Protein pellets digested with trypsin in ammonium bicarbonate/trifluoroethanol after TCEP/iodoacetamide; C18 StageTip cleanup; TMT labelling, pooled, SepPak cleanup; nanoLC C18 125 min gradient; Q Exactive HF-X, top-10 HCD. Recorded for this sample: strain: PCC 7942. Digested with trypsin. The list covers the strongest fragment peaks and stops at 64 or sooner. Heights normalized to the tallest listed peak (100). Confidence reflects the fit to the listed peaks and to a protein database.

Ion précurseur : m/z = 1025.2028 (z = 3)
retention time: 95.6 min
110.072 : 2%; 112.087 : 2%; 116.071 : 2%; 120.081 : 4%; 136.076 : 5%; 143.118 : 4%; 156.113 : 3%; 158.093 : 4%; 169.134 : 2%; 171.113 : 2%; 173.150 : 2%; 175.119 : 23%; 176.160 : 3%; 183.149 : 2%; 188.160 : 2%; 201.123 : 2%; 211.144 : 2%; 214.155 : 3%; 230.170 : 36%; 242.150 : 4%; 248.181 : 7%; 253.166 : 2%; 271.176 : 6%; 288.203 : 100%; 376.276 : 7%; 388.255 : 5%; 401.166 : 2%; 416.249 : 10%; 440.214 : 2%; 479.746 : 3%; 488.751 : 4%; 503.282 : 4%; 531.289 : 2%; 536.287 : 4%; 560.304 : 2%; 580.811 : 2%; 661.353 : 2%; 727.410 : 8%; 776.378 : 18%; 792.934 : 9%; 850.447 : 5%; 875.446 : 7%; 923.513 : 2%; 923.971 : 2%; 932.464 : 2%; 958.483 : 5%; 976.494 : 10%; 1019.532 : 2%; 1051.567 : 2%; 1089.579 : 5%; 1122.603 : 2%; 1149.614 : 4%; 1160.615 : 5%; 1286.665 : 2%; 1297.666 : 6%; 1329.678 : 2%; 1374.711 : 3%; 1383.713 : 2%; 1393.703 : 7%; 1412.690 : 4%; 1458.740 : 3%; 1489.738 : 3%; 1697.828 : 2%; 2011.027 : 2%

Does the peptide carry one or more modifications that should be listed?
Yep: a TMT 6/10/11-plex tag on the N-terminus.

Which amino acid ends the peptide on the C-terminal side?
The residue is arginine (R).

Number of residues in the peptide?
27 residues long.

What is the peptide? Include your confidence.
[TMT6plex]-WSGTDVTIAVDDLANFAQGRPVGADLR, probability 99%

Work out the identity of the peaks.
288.203 (y2), 230.170 (tag ion), 175.119 (y1), 776.378 (b5), 416.249 (b1), 976.494 (b7), 792.934 (y15++), 727.410 (y7), 1393.703 (b25++), 875.446 (b6), 271.176 (y2-NH3), 388.255 (a1), 850.447 (y16++), 1160.615 (b9), 958.483 (b7-H2O), 1089.579 (b8), 503.282 (b2), 143.118 (internal AV-CO), 120.081 (imm(F)), 1149.614 (y22++), 158.093 (y1-NH3), 1489.738 (b12), 1374.711 (b11), 1122.603 (y11-NH3), 1329.678 (y26++), 531.289 (y5), 1019.532 (precursor-NH3+++), 923.513 (y9-NH3), 112.087 (imm(R-NH3)), 560.304 (b3), 661.353 (b4), 171.113 (internal AV), 1051.567 (y10-NH3), 201.123 (internal VT), 401.166 (internal AVDD), 1383.713 (y13-NH3), 440.214 (internal PVGAD)

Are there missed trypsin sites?
None were missed.

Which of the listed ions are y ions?
y1, y2, y5, y7, y15, y16, y22 and y26.

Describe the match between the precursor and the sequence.
The error is +1.1 ppm, given a calculated m/z of 1025.2017.

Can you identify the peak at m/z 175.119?
The peak at m/z 175.119 comes from y1, that is, the last residue (R), charge 1+.